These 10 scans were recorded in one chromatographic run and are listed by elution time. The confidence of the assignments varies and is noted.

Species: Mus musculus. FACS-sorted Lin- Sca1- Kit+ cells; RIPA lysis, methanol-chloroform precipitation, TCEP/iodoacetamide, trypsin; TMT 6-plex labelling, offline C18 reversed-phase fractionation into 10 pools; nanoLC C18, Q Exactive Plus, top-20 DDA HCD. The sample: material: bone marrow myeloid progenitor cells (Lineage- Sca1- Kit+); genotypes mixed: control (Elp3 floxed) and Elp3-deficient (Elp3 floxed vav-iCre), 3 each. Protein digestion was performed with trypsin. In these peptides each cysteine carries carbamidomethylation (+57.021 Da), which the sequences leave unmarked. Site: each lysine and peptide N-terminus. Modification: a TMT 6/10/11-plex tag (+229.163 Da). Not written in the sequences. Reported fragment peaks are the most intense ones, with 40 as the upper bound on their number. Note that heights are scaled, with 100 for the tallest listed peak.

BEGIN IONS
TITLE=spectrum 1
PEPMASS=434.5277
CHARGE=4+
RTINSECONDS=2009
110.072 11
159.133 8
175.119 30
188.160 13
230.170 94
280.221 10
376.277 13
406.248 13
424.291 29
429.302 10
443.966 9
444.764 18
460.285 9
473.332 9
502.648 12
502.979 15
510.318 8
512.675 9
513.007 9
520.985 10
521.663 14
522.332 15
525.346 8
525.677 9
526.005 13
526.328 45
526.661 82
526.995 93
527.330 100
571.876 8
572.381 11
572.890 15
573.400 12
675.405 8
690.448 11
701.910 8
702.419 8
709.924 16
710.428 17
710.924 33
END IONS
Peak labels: 230.170 (intact tag) | 376.277 (y1) | 424.291 (y4 2+) | 444.764 (b4 2+) | 510.318 (y6 2+)
Rank 1: KEGDGKGK
How sure: about even, 40%
Alternative assignments: KEDKNGK (less likely, 15%); anything else (about even, 45%)

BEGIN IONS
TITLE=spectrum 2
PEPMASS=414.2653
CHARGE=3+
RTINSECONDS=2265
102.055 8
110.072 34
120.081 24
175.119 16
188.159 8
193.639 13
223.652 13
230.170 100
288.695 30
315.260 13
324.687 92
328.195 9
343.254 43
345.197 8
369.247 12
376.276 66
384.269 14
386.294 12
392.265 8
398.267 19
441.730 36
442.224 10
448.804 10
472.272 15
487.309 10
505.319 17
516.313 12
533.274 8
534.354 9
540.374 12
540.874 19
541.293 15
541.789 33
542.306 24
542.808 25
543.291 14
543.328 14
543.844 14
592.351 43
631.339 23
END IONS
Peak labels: -
Rank 1: no confident match

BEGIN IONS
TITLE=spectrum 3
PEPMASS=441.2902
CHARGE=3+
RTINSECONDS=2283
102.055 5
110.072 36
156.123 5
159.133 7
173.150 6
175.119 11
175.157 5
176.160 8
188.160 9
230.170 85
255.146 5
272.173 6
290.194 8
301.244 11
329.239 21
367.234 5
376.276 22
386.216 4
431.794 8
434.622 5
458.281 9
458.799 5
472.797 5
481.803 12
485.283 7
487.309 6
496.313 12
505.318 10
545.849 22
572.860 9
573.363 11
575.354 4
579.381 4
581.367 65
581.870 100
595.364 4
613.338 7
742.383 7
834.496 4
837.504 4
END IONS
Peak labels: -
Rank 1: no peptide assigned

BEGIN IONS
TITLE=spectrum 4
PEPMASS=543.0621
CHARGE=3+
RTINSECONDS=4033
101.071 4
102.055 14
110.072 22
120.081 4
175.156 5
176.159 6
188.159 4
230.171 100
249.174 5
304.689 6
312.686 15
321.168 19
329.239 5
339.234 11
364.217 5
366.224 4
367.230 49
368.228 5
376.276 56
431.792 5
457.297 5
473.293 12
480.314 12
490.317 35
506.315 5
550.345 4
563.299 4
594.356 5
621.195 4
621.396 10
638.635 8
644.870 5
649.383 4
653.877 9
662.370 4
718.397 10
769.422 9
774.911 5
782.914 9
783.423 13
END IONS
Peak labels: -
Rank 1: no reliable match

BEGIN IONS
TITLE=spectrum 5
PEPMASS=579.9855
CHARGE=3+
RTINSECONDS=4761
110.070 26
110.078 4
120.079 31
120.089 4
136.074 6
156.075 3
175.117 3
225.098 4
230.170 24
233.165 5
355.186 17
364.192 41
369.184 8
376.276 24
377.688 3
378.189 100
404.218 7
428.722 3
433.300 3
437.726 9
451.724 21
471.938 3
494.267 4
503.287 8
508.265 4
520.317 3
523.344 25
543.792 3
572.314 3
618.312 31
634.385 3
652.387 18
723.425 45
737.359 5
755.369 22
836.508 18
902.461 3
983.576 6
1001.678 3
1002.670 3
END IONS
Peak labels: 110.070 (Imm-H) | 120.079 (Imm-F) | 230.170 (intact tag) | 376.276 (y1) | 508.265 (b6 2+) | 523.344 (y2) | 652.387 (y3) | 723.425 (y4)
Rank 1: LVEHFCAEFK
How sure: about even, 60%
Alternative assignments: anything else (about even, 40%)

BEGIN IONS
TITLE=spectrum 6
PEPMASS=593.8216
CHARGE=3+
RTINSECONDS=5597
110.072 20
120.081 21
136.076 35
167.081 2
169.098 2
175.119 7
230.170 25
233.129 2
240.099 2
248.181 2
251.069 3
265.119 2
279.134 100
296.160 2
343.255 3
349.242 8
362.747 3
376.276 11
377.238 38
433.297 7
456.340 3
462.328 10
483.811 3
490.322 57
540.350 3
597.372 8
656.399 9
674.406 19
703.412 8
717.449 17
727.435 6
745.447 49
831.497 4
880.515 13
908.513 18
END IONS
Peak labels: -
Rank 1: not identified

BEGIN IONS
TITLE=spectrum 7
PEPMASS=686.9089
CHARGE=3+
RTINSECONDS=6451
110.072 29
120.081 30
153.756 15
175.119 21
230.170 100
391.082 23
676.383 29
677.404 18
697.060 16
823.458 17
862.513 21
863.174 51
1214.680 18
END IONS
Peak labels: -
Rank 1: no confident match

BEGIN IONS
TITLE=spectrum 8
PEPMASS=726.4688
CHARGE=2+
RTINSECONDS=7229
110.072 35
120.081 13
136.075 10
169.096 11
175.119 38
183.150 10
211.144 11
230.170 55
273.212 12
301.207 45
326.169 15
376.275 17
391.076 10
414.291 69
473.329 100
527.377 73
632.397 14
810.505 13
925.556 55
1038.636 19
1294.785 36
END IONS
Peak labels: 175.119 (y1) | 183.150 (internal LP-CO) | 211.144 (internal LP) | 230.170 (intact tag) | 273.212 (a1) | 301.207 (b1) | 414.291 (b2) | 527.377 (b3) | 810.505 (b5) | 925.556 (y7) | 1038.636 (y8)
Rank 1: ALLPWLLLQR
How sure: highly likely, 85%
Alternative assignments: anything else (less likely, 15%)
PTMs: only the fixed ones; Chemical formula: C68[13C]4H119N16[15N]O14; Monoisotopic mass: 1450.9227 Da; Precursor mass error: +0.2 ppm; Share of listed intensity explained: 61%; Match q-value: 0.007; From protein: tRNA (uracil-5-)-methyltransferase homolog A (Trmt2a, Q8BNV1)

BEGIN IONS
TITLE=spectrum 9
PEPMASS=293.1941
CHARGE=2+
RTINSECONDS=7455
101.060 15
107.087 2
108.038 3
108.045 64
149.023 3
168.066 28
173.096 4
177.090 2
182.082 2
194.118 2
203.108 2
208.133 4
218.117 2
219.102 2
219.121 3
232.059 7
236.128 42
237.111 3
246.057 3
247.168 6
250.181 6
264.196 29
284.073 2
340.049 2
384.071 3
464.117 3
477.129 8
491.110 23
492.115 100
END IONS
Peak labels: -
Rank 1: unknown

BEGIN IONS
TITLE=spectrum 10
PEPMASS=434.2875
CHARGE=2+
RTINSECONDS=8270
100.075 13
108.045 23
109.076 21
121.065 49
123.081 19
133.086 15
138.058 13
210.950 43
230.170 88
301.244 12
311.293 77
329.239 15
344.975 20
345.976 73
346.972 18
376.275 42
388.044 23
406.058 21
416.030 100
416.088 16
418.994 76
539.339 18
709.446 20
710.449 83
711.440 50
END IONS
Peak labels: -
Rank 1: no confident match